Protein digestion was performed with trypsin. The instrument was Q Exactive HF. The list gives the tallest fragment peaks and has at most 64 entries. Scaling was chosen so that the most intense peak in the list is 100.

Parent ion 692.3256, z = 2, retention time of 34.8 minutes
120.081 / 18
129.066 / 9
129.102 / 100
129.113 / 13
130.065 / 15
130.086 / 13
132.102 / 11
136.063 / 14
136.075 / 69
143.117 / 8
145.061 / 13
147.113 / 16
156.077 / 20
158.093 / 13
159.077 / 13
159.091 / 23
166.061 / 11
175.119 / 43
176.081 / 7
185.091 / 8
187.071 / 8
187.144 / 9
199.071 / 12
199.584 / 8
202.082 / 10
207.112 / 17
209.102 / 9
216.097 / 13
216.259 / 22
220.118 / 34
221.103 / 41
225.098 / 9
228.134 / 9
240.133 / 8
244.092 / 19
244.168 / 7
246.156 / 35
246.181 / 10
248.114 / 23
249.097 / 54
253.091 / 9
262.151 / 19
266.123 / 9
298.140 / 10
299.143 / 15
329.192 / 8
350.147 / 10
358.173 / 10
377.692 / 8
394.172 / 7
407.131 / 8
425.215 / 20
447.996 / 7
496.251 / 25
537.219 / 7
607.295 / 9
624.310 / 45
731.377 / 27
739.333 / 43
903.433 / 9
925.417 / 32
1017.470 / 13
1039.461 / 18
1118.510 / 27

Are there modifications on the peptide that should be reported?
No modification to report.

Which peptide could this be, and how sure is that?
QHTNGDAWVEAR 0.99

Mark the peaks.
249.097 -> b2-NH3, 175.119 -> y1, 246.156 -> y2, 1118.510 -> y10, 731.377 -> y6, 248.114 -> b2-H2O, 159.091 -> W immonium, 244.092 -> internal GDA, 1017.470 -> y9, 129.113 -> R immonium, 158.093 -> y1-NH3, 350.147 -> b3-NH3, 358.173 -> y3-NH3, 266.123 -> b2, 903.433 -> y8

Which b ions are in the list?
b2.

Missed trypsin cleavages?
None.

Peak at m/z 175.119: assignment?
The ion y1 accounts for m/z 175.119: the last residue (R), charge 1+.

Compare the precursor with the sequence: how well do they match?
m/z (calc) = 692.3236; error = +2.8 ppm.